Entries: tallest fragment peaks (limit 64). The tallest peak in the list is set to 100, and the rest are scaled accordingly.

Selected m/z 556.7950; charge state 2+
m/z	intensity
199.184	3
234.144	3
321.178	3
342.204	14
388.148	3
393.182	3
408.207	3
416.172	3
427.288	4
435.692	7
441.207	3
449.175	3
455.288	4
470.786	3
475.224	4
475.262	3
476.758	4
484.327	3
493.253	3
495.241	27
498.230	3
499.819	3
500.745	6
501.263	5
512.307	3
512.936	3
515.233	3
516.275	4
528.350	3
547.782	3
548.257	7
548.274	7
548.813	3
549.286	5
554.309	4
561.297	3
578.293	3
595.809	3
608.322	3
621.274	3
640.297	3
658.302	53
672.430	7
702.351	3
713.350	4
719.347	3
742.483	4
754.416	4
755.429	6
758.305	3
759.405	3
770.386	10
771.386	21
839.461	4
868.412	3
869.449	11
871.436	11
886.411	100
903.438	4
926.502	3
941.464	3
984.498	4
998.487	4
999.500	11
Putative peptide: LLDIYSSSSK
Est. probability: 0.50
Also possible: LIDIYSSSSK (0.50)
Fragment annotation for the leading candidate:
199.184	a2
234.144	y2
321.178	y3
342.204	b3
408.207	y4
427.288	a4
455.288	b4
495.241	y5
547.782	prec-H2O++
548.274	prec-NH3++
640.297	y6-H2O
658.302	y6
771.386	y7
868.412	y8-H2O
886.411	y8
999.500	y9

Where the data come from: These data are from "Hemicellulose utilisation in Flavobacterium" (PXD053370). The sample is from Flavobacterium sp. F52. Sample conditions: material: whole cells; medium: minimal A medium with glucose. Digestion was done with trypsin. Instrument = Orbitrap Fusion.